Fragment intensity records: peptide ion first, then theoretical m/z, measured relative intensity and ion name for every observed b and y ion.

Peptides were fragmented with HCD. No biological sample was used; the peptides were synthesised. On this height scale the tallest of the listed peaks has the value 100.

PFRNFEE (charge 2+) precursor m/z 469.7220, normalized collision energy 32
148.06 41 y1
331.67 37 b5^2
396.20 30 b6^2
401.23 10 b3
515.27 33 b4
662.34 44 b5
694.32 49 y5
791.38 42 b6
841.38 100 y6

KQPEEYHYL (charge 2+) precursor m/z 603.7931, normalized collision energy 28
257.16 13 b2
295.17 10 y2
432.22 11 y3
456.71 27 b7^2
475.72 4 y7^2
538.25 12 b8^2
595.29 10 y4
724.33 5 y5
775.36 6 b6
912.42 13 b7
950.43 100 y7
1078.48 5 y8

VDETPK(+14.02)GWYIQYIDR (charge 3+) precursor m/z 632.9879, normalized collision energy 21
215.10 39 b2
283.65 4 y4^2
290.15 6 y2
344.15 6 b3
347.68 20 y5^2
403.23 33 y3
404.22 30 y6^2
445.19 13 b4
464.23 4 b8^2
545.76 42 b9^2
566.29 88 y4
602.31 43 b10^2
666.34 48 b11^2
694.35 97 y5
726.89 60 y11^2
747.87 19 b12^2
777.41 46 y12^2
807.44 27 y6
841.93 100 y13^2
899.44 100 y14^2
927.46 12 b8
1090.52 68 b9
1203.60 20 b10

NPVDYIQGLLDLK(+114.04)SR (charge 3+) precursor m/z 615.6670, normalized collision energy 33
175.12 3 y1
212.10 4 b2
262.15 14 y2
309.19 5 y4^2
311.17 8 b3
366.70 2 y5^2
423.25 8 y6^2
426.20 10 b4
479.79 1 y7^2
504.29 29 y3
508.30 3 y8^2
572.33 3 y9^2
589.26 21 b5
617.37 37 y4
628.87 3 y10^2
702.35 19 b6
732.40 100 y5
830.40 4 b7
845.48 70 y6
887.43 29 b8
958.57 9 y7
1000.51 7 b9
1015.59 33 y8
1143.65 8 y9

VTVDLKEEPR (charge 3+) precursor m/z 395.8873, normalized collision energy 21
201.12 15 b2
272.17 12 y2
329.68 2 y5^2
386.22 28 y6^2
401.21 2 y3
415.22 3 b4
443.74 12 y7^2
493.27 66 y8^2
530.26 10 y4
543.79 100 y9^2
658.35 4 y5
771.44 2 y6
886.46 3 y7

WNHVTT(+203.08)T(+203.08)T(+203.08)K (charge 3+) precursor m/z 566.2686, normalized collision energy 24
147.11 5 y1
301.13 56 b2
438.19 95 b3
537.26 100 b4
638.30 47 b5

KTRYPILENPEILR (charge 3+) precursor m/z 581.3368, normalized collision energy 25
314.19 57 y5^2
371.22 14 y6^2
380.23 29 b6^2
436.77 43 b7^2
501.29 57 b8^2
558.31 86 b9^2
627.38 100 y5
741.43 43 y6
807.45 14 y13^2
870.47 29 y7

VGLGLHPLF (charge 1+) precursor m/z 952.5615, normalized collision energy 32
166.09 2 y1
279.17 4 y2
327.20 12 b4
376.22 17 y3
440.29 6 b5
513.28 12 y4
577.35 100 b6
674.40 10 b7
683.39 2 y6
787.48 10 b8
796.47 3 y7
853.49 4 y8

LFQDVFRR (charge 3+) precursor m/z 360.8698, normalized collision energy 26
175.12 5 y1
261.16 2 b2
289.18 12 y4^2
346.70 4 y5^2
389.22 3 b3
410.72 48 y6^2
484.26 100 y7^2
692.38 1 y5